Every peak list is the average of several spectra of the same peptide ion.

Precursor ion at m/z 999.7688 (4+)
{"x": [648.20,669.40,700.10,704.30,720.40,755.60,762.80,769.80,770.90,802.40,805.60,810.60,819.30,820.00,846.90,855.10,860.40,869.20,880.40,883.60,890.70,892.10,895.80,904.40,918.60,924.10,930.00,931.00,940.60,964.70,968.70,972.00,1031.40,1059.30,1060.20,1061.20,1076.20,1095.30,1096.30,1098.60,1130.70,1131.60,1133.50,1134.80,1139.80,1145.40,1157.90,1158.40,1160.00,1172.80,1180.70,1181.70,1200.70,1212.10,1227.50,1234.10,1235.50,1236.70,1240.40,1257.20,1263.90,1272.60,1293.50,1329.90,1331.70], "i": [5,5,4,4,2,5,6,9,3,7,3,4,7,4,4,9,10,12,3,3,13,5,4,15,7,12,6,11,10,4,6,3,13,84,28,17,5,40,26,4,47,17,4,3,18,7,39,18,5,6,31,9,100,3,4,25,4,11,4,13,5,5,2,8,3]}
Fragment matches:
1293.50 y12
924.10 y17^2
1059.30 y20^2
1095.30 y21^2
1130.70 y22^2
1236.70 y24^2
1329.90 y26^2
1157.90 y34^3
1200.70 y36^3
1257.20 y38^3
869.20 b19^2
904.40 b20^2
968.70 b22^2
931.00 b21-H2O^2
ID: VGAAVGAGAGNEERVDALVAAGVDVLLIDSSHGHSEGVLQR (90%)
Modified residues: none
Matched intensity: 49%
Backbone bonds with an ion: 11 of 40
Organism: Escherichia coli

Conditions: Sample origin: Escherichia coli. Fragmentation: CID. Fragment m/z values are accurate only to about 0.5.